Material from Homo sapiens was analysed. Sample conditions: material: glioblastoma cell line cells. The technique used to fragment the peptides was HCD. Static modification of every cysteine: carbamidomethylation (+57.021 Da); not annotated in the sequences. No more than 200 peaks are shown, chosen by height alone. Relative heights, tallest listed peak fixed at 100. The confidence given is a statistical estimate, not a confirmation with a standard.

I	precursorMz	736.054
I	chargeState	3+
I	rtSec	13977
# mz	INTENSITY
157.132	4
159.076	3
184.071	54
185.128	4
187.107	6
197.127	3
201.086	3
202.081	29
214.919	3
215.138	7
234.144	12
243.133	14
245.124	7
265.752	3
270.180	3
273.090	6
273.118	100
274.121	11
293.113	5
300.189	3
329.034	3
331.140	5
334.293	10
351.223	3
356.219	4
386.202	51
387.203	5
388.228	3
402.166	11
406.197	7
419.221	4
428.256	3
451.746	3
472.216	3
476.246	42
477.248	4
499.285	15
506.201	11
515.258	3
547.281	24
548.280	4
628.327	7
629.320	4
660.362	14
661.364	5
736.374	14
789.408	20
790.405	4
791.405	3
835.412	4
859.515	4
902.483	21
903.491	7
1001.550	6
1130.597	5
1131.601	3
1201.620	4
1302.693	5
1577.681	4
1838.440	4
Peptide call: (carb)-SAAILEYLTAEVLELAGNASK
Est. probability: 99%
Theoretical neutral mass: 2205.1529 Da
Intensity explained: 82%
Bond coverage: 16 of 20
Observed mass: 2205.140 Da
Fragment matches: 157.132 int. AI-CO, 159.076 int. AS, 184.071 b2-H2O, 185.128 int. AI, 197.127 int. LT-H2O, 201.086 int. AE, 202.081 b2, 215.138 int. LT, 234.144 y2, 243.133 int. LE, 245.124 a3, 273.118 b3, 274.121 b3 isotope, 293.113 int. EY, 356.219 int. ILE, 386.202 b4, 387.203 b4 isotope, 406.197 int. LEY, 419.221 y4, 451.746 y9 2+, 476.246 y5, 477.248 y5 isotope, 499.285 b5, 547.281 y6, 548.280 y6 isotope, 628.327 b6, 660.362 y7, 661.364 y7 isotope, 789.408 y8, 790.405 y8 isotope, 791.405 y8 2nd isotope, 902.483 y9, 903.491 y9 isotope, 1001.550 y10, 1130.597 y11, 1131.601 y11 isotope, 1201.620 y12, 1302.693 y13